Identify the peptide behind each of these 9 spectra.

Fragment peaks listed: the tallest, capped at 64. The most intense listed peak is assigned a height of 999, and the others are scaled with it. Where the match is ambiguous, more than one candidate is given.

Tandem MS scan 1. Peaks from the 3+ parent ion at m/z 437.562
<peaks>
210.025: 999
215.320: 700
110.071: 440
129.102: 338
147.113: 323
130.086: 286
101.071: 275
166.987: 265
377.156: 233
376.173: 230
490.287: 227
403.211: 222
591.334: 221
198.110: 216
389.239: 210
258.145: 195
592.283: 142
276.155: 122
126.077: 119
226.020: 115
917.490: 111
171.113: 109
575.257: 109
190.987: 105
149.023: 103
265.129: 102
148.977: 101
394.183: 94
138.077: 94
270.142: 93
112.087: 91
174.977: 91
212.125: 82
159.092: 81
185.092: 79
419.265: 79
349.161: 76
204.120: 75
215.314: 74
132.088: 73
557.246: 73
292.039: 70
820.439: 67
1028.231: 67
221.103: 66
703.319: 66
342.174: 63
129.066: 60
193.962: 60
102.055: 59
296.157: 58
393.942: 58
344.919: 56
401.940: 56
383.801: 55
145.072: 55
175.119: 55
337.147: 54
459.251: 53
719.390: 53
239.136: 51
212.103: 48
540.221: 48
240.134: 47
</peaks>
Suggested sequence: QQHPTQTTLEK [firm, 99%]
Modified residues: none | Calculated mass: 1309.6626 Da | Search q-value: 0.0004
Annotation:
mz,ion
147.113,y1
276.155,y2
389.239,y3
490.287,y4
591.334,y5
719.390,y6
820.439,y7
917.490,y8
459.251,y8++
394.183,b3
592.283,b5
129.102,y1-H2O
130.086,y1-NH3
258.145,y2-H2O
376.173,b3-H2O
377.156,b3-NH3
575.257,b5-NH3
703.319,b6-NH3
101.071,a1
102.055,E immonium
110.071,H immonium

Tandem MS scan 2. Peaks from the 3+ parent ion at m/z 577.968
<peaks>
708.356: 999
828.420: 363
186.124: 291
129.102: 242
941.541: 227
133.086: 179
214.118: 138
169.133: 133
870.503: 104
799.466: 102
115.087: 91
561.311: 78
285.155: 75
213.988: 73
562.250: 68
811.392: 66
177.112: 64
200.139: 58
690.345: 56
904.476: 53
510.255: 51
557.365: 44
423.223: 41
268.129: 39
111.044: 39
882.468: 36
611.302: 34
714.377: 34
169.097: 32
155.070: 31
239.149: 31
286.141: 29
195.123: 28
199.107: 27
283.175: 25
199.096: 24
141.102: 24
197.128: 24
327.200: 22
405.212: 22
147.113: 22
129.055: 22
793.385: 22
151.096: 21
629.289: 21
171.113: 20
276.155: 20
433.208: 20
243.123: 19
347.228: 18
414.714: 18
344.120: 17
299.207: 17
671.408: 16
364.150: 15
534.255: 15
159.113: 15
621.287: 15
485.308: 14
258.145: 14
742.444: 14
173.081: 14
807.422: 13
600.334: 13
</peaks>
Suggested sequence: AKVSVDNNPVPTSFEK [firm, 99%]
Modified residues: none | Calculated mass: 1730.8839 Da | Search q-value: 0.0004
Annotation:
mz,ion
147.113,y1
276.155,y2
423.223,y3
510.255,y4
611.302,y5
708.356,y6
807.422,y7
904.476,y8
200.139,b2
299.207,b3
485.308,b5
600.334,b6
714.377,b7
828.420,b8
414.714,b8++
129.102,y1-H2O
258.145,y2-H2O
405.212,y3-H2O
690.345,y6-H2O
141.102,b3-H2O++
811.392,b8-NH3
169.133,internal-PV-CO
171.113,internal-PT-CO
197.128,internal-PV
199.107,internal-PT
268.129,internal-PTS-H2O
286.141,internal-PTS
344.120,internal-DNN
364.150,internal-SFE
433.208,internal-PTSF
562.250,internal-PTSFE

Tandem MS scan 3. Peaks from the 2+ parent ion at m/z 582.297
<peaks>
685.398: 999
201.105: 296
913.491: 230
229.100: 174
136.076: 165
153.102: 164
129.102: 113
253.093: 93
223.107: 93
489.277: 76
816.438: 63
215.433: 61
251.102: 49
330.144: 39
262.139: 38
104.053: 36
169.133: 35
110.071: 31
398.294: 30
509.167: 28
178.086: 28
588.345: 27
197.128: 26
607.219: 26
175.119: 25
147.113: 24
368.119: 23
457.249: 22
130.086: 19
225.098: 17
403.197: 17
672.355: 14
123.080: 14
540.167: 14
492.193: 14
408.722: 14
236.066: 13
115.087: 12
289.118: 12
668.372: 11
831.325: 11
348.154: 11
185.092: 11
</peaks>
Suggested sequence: YSPMPVSVQR [firm, 99%]
Modified residues: none | Calculated mass: 1162.5805 Da | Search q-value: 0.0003
Annotation:
mz,ion
175.119,y1
489.277,y4
588.345,y5
685.398,y6
816.438,y7
408.722,y7++
913.491,y8
457.249,y8++
251.102,b2
348.154,b3
668.372,y6-NH3
330.144,b3-H2O
223.107,a2
169.133,internal-PV-CO
185.092,internal-SP
197.128,internal-PV
201.105,internal-PM-CO
229.100,internal-PM
104.053,M immonium
136.076,Y immonium

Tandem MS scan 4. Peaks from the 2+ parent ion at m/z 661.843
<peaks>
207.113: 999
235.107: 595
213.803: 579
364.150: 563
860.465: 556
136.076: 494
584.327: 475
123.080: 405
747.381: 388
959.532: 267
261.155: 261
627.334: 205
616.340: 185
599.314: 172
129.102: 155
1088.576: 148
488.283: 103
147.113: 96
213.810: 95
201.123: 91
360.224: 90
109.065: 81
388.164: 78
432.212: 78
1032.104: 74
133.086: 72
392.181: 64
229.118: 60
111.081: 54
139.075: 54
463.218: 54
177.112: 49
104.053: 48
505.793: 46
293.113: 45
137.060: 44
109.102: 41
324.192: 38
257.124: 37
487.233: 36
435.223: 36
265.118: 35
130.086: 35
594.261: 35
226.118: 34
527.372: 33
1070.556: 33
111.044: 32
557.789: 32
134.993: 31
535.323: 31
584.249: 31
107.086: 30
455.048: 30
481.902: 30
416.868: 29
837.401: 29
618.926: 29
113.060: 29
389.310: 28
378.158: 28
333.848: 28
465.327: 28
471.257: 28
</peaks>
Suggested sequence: AYEVLMQQVNK [firm, 99%]
Modified residues: none | Calculated mass: 1321.6700 Da | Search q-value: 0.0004
Annotation:
mz,ion
147.113,y1
261.155,y2
360.224,y3
488.283,y4
616.340,y5
747.381,y6
860.465,y7
959.532,y8
1088.576,y9
235.107,b2
364.150,b3
463.218,b4
129.102,y1-H2O
130.086,y1-NH3
471.257,y4-NH3
599.314,y5-NH3
1070.556,y9-H2O
207.113,a2
435.223,a4
201.123,internal-EV-CO
229.118,internal-EV
257.124,internal-QQ
265.118,internal-YE-CO
293.113,internal-YE
388.164,internal-MQQ
392.181,internal-YEV
487.233,internal-MQQV
104.053,M immonium
136.076,Y immonium

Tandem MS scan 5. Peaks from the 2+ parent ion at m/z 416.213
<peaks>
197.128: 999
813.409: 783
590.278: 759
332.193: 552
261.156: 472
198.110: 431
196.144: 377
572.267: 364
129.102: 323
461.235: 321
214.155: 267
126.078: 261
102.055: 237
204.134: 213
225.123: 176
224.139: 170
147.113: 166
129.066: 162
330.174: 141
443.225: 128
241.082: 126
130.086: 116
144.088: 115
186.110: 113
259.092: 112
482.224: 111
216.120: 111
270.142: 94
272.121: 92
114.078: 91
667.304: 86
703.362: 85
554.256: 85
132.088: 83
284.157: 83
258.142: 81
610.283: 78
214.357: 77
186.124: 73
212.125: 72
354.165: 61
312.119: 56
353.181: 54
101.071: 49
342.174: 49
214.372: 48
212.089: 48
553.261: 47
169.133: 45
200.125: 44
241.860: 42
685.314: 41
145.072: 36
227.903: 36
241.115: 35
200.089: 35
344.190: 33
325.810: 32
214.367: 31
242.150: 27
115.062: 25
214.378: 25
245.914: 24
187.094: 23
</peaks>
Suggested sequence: QIEEAGGK [firm, 99%]
Modified residues: none | Calculated mass: 830.4134 Da | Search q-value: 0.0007
Annotation:
mz,ion
147.113,y1
204.134,y2
261.156,y3
332.193,y4
461.235,y5
590.278,y6
703.362,y7
242.150,b2
685.314,b7
129.102,y1-H2O
130.086,y1-NH3
186.124,y2-H2O
443.225,y5-H2O
572.267,y6-H2O
224.139,b2-H2O
225.123,b2-NH3
353.181,b3-H2O
354.165,b3-NH3
482.224,b4-H2O
553.261,b5-H2O
610.283,b6-H2O
667.304,b7-H2O
101.071,a1
214.155,a2
129.066,internal-AG
241.082,internal-EE-H2O
259.092,internal-EE
102.055,E immonium

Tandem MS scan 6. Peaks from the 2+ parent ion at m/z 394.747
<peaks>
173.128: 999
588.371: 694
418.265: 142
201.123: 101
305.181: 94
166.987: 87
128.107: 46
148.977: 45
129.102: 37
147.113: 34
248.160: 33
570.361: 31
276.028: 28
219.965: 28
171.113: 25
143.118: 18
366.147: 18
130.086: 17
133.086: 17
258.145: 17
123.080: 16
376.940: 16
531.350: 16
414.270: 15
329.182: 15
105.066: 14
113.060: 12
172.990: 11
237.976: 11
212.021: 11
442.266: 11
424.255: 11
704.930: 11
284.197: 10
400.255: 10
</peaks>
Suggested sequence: SIGILGTK [firm, 99%]
Modified residues: none | Calculated mass: 787.4804 Da | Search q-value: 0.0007
Annotation:
mz,ion
147.113,y1
248.160,y2
305.181,y3
418.265,y4
531.350,y5
588.371,y6
201.123,b2
258.145,b3
129.102,y1-H2O
130.086,y1-NH3
400.255,y4-H2O
570.361,y6-H2O
173.128,a2
143.118,internal-IG-CO
171.113,internal-IG
284.197,internal-IGI

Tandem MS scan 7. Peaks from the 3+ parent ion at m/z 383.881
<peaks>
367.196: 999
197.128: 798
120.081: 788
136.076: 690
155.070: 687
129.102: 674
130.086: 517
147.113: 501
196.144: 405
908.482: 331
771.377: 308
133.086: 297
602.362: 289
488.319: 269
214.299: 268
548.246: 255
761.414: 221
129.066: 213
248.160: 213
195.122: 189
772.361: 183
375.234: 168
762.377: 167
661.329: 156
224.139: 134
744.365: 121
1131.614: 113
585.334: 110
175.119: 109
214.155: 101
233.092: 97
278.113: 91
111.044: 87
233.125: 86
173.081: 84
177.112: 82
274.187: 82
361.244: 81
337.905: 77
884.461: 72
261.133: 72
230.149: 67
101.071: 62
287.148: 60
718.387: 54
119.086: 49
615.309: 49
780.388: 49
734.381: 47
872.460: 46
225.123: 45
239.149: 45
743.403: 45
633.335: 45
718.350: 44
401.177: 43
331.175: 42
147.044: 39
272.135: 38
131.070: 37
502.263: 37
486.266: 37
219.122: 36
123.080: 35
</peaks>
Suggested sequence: QIFERDITK [firm, 99%]
Modified residues: none | Calculated mass: 1148.6190 Da | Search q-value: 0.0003
Annotation:
mz,ion
147.113,y1
248.160,y2
361.244,y3
761.414,y6
908.482,y7
502.263,b8++
129.102,y1-H2O
130.086,y1-NH3
230.149,y2-H2O
743.403,y6-H2O
224.139,b2-H2O
225.123,b2-NH3
771.377,b6-H2O
772.361,b6-NH3
884.461,b7-H2O
101.071,a1
214.155,a2
401.177,internal-ERD
486.266,internal-RDIT
548.246,internal-FERD
120.081,F immonium

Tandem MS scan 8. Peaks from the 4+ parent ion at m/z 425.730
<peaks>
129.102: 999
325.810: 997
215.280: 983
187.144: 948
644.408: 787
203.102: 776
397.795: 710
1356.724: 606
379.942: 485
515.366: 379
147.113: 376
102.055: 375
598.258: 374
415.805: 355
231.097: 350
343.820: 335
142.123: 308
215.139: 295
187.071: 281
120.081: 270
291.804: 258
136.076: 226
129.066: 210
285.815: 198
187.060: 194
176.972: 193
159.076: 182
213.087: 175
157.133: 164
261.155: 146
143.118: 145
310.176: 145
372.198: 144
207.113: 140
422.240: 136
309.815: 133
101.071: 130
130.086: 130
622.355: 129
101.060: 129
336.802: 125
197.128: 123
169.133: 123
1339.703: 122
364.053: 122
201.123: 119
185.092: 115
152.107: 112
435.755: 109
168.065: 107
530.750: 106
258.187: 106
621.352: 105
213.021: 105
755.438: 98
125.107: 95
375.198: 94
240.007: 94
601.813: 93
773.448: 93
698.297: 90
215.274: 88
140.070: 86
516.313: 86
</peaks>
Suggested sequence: LTEDTRNPEEVRLK [firm, 99%]
Modified residues: none | Calculated mass: 1698.8901 Da | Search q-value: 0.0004
Annotation:
mz,ion
147.113,y1
515.366,y4
258.187,y4++
644.408,y5
773.448,y6
435.755,y7++
621.352,y10++
1356.724,y11
372.198,y12++++
215.139,b2
129.102,y1-H2O
130.086,y1-NH3
755.438,y6-H2O
1339.703,y11-NH3
197.128,b2-H2O
187.144,a2
102.055,E immonium

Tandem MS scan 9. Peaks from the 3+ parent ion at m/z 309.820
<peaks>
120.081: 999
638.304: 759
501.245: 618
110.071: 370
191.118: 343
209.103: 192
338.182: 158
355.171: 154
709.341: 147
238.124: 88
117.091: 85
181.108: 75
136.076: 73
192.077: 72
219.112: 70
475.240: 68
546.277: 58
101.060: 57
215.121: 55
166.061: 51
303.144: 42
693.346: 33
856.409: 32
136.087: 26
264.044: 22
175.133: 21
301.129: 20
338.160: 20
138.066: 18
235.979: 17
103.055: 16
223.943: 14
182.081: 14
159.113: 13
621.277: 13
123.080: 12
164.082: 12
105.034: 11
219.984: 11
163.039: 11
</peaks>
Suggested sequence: AFAHYRY [firm, 99%]
Modified residues: none | Calculated mass: 926.4399 Da | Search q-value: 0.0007
Annotation:
mz,ion
182.081,y1
338.182,y2
501.245,y3
638.304,y4
709.341,y5
355.171,y5++
856.409,y6
219.112,b2
621.277,y4-NH3
191.118,a2
181.108,internal-AH-CO
209.103,internal-AH
301.129,internal-HY
110.071,H immonium
120.081,F immonium
136.076,Y immonium

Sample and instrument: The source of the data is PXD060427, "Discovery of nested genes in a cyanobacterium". The sample under study is from Synechocystis sp. PCC 6803. enzyme=trypsin. Measured on Q Exactive HF. Multiply charged fragments may be listed at their singly charged m/z, since the data were charge-deconvoluted.